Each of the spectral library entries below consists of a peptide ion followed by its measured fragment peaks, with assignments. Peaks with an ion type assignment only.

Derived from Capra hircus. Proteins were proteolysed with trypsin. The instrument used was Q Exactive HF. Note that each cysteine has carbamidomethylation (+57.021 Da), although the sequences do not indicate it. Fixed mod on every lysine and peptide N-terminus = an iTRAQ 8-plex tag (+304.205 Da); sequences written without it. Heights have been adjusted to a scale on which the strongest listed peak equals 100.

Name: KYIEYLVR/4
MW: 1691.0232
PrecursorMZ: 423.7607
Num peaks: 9
102.056 6 Imm-E
136.076 100 Imm-Y
175.119 30 y1
274.186 11 y2
369.255 100 b1^2
387.272 16 y3
450.790 24 b2^2
550.336 29 y4
679.387 28 y5
Probability correct: 0.99

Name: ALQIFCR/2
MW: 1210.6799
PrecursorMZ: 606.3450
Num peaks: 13
101.072 25 Imm-Q
112.087 24 Imm-R-NH3
133.043 42 Imm-C(cam)
175.119 89 y1
305.211 34 intact tag
318.123 48 y2-NH3
376.244 100 b1
465.193 37 y3-NH3
482.216 25 y3
595.306 24 y4
617.390 62 b3
723.365 26 y5
836.446 54 y6
Probability correct: 0.90

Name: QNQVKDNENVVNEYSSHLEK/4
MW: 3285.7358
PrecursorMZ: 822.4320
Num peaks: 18
102.056 8 Imm-E
110.071 100 Imm-H
136.076 22 Imm-Y
305.209 24 intact tag
415.753 16 y4^2
433.268 30 b1
451.314 31 y1
547.313 14 b2
562.351 10 y2-H2O
580.357 34 y2
661.388 26 b6^2
675.369 30 b3
693.445 26 y3
774.439 9 b4
830.511 10 y4
889.469 10 b10^2
917.521 11 y5
1004.563 12 y6
Probability correct: 0.90

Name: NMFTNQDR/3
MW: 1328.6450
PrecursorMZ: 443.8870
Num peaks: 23
101.071 7 Imm-Q
104.053 45 Imm-M
112.087 8 Imm-R-NH3
158.093 7 y1-NH3
175.119 36 y1
198.088 2 int TN-H2O
216.098 3 int TN
243.109 4 int NQ
244.093 2 int QD
273.119 4 y2-NH3
290.147 5 y2
400.194 2 y3-H2O
401.177 6 y3-NH3
419.252 100 b1
515.224 6 y4-NH3
522.298 14 a2
532.247 17 y4
550.293 18 b2
615.289 2 y5-H2O
616.270 4 y5-NH3
633.296 31 y5
762.349 4 y6-H2O
780.364 8 y6
Probability correct: 0.99

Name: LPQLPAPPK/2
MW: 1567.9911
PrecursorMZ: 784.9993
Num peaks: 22
169.097 6 int PA
198.124 3 int PQ-CO
226.119 29 int PQ
305.209 24 intact tag
339.203 16 int PQL
390.298 22 a1
418.293 91 b1
451.314 45 y1
507.289 4 int PQLPA
548.365 31 y2
576.354 2 y8^2
615.408 4 a3
627.408 5 y3-H2O
643.406 10 b3
645.419 100 y3
716.451 6 y4
728.492 5 a4
756.487 7 b4
813.510 19 y5
924.576 5 b6
926.588 4 y6
1151.707 11 y8
Probability correct: 0.99